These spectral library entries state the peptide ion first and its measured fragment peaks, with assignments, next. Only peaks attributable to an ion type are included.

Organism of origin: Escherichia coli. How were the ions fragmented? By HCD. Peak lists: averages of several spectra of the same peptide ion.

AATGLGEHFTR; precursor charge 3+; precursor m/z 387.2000
84.05 6 imm E-18
86.10 100 imm L/I
102.06 11 imm E
110.07 14 imm H
115.09 13 a2
120.08 3 imm F
131.08 1 int. TG-28
143.08 7 b2
159.08 3 int. TG
175.12 6 y1
276.17 3 y2
280.65 4 y4^2+
345.18 2 y5^2+
373.68 5 y6^2+
423.24 5 y3
430.22 4 y7^2+
458.74 5 y8^2+
500.26 1 y9-18^2+
509.26 2 y9^2+
560.29 6 y4
689.34 2 y5
746.36 9 y6
916.47 1 y8
Probability: 0.99

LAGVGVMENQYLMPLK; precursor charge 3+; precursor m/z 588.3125
129.10 48 y1-18
130.09 13 y1-17
136.08 56 imm Y
147.11 36 y1
157.13 31 a2
185.13 26 b2
214.12 9 int. GVG
228.13 50 int. AGV
242.15 23 b3
260.20 13 y2
313.22 13 a4
341.22 8 b4
357.25 100 y3
398.24 8 b5
469.31 13 a6
488.29 37 y4
497.31 12 b6
601.38 25 y5
764.44 26 y6
1006.53 9 y8
Probability: 0.99